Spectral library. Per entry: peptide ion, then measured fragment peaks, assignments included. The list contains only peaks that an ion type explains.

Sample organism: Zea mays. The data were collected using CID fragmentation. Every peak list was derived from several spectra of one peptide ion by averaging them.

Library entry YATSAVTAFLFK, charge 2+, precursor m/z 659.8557
BEGIN PEAKS
• 726.404;1.00 [y6]
• 825.470;0.93 [y7]
• 983.540;0.71 [y9]
• 896.515;0.71 [y8]
• 1155.614;0.49 [y11]
• 1084.595;0.39 [y10]
• 235.102;0.36 [b2]
• 625.360;0.32 [y5]
• 650.845;0.24 [precursor-H2O^2+]
• 1007.519;0.21 [b10-H2O]
• 405.160;0.21 [b4-H2O]
• 294.174;0.18 [y2]
• 747.355;0.17 [b8-H2O]
• 1067.569;0.16 [y10-NH3]
END PEAKS
How sure: 99%

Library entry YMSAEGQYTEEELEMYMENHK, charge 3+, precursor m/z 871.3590
BEGIN PEAKS
• 1159.469;1.00 [y19^2+]
• 267.111;0.54 [a2]
• 1015.915;0.44 [y16^2+]
• 821.350;0.32 [y6]
• 1080.435;0.31 [y17^2+]
• 295.105;0.29 [b2]
• 658.288;0.29 [y5]
• 952.390;0.28 [y7]
• 1115.952;0.28 [y18^2+]
• 382.136;0.22 [b3]
• 582.213;0.21 [b5]
• 923.375;0.17 [y14^2+]
• 865.679;0.17 [precursor-NH3^3+]
• 767.295;0.16 [b7]
• 1150.960;0.15 [y19-NH3^2+]
• 435.162;0.14 [b4-H2O]
• 527.249;0.14 [y4]
• 773.315;0.13 [y19^3+]
• 1224.984;0.12 [y20^2+]
• 453.173;0.12 [b4]
• 841.843;0.12 [y13^2+]
• 987.404;0.10 [y15^2+]
• 1194.511;0.10 [y9]
• 1150.463;0.10 [y19-H2O^2+]
• 1071.924;0.09 [y17-NH3^2+]
END PEAKS
How sure: 99%

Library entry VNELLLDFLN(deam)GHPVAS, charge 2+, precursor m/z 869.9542
BEGIN PEAKS
• 682.305;1.00 [y7]
• 1057.481;0.88 [y10]
• 569.320;0.76 [b5]
• 1170.563;0.70 [y11]
• 456.238;0.61 [b4]
• 343.155;0.56 [b3]
• 795.388;0.51 [y8]
• 942.454;0.47 [y9]
• 1283.647;0.33 [y12]
• 682.404;0.32 [b6]
• 797.424;0.30 [b7]
• 944.492;0.29 [b8]
• 470.253;0.29 [internal NELL]
• 357.170;0.21 [internal NEL]
• 541.326;0.18 [a5]
• 665.380;0.18 [b6-NH3]
• 552.295;0.17 [b5-NH3]
• 439.211;0.16 [b4-NH3]
• 428.243;0.15 [a4]
• 654.410;0.13 [a6]
• 567.281;0.12 [y6]
• 510.259;0.11 [y5]
• 373.202;0.10 [y4]
• 860.935;0.09 [precursor-H2O^2+]
• 1396.725;0.09 [y13]
• 1057.582;0.08 [b9]
• 214.115;0.08 [b2]
END PEAKS
How sure: 99%